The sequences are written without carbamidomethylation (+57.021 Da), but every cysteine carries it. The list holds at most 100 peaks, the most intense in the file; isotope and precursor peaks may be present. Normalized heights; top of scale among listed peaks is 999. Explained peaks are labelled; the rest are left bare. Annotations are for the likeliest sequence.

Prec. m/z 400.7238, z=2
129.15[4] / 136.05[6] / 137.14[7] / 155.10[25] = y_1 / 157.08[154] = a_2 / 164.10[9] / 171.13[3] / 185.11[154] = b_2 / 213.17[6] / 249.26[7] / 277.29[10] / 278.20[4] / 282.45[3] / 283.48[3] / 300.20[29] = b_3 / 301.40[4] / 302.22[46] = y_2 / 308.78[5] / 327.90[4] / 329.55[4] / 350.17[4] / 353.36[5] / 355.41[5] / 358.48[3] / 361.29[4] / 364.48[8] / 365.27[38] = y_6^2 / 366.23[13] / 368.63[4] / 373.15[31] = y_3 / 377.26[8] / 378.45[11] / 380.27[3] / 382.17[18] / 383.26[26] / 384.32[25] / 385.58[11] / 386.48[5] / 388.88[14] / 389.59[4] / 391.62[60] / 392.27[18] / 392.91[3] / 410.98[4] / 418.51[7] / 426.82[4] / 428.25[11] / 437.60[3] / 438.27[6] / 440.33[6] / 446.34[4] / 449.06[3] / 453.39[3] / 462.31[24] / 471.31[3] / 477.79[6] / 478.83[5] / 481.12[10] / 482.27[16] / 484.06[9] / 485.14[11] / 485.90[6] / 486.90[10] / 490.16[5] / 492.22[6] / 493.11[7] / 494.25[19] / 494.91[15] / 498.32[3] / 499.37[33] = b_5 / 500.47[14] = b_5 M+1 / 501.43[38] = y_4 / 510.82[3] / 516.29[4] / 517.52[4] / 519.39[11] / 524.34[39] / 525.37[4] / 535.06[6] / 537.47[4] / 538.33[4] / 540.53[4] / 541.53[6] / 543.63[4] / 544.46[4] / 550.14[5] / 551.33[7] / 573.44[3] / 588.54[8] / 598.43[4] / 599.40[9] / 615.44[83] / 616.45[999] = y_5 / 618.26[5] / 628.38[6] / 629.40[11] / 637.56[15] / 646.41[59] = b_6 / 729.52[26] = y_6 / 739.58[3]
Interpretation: ALDQAFK(+8.01)
Confidence: 0.99
Could also be: none in contention
Formula: C30[13C]6H57N7[15N]2O11
Precursor error: +1.4 ppm
Intensity explained: 67%
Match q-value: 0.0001
Taxon: Staphylococcus aureus
Residues the ladder does not order: none

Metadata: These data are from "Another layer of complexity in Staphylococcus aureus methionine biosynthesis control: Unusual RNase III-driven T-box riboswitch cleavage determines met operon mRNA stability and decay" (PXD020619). Biological source: Staphylococcus aureus subsp. aureus str. Newman. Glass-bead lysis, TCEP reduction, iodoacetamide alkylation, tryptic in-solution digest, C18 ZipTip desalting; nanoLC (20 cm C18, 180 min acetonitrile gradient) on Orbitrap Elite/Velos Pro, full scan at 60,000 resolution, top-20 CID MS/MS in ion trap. Enzymatic digestion was performed using trypsin. Tandem mass spectra were obtained by CID. Low-resolution MS/MS; allow 0.5 m/z on fragment masses.